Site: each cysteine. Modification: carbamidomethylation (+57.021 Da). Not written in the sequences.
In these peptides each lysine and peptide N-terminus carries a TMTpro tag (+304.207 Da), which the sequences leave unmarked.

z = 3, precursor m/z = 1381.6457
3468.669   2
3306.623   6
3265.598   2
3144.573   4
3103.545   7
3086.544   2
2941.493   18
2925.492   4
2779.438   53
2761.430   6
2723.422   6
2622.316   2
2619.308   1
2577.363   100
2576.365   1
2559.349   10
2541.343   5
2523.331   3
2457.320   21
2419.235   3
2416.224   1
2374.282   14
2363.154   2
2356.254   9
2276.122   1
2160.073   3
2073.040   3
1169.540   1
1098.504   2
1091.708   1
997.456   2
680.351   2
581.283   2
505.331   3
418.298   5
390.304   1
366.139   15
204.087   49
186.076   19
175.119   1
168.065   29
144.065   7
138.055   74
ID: ISPGKN[+1768.6395]ATGMEVGWYR
Estimated confidence: probable, 90%
Competing matches: none
Mods: an N-glycan of composition HexNAc4Hex5Fuc1 on N6
Calculated mass: 4141.9156 Da
Explained intensity: 66%
Bonds covered: 9 of 15
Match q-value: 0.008
Source protein: Myelin-oligodendrocyte glycoprotein (Mog, Q63345)
Species: Rattus norvegicus
Observed mass: 4141.915 Da
Order not shown by the fragments: P3-K5, G9-E11, G13-Y15
Matched peaks:
175.119,y1
581.283,y4
680.351,y5
997.456,y8
1098.504,y9
1169.540,y10
418.298,b1
505.331,b2
1091.708,b5
390.304,a1
138.055,HexNAc fragment oxonium
144.065,HexNAc fragment oxonium
168.065,HexNAc-2H2O oxonium
186.076,HexNAc-H2O oxonium
204.087,HexNAc oxonium
366.139,HexHexNAc oxonium
2374.282,Y0
2577.363,Y1
2723.422,Y1+Fuc

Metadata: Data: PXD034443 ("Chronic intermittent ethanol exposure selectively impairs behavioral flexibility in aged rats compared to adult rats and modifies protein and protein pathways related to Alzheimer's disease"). The origin of the sample is Rattus norvegicus. Recorded for this sample: material: hippocampus; time: aged (70 weeks old at start); tmt mix: ethanol gavage and water gavage rats; fraction: 11. The proteins had been digested by trypsin. Which instrument? Q Exactive HF.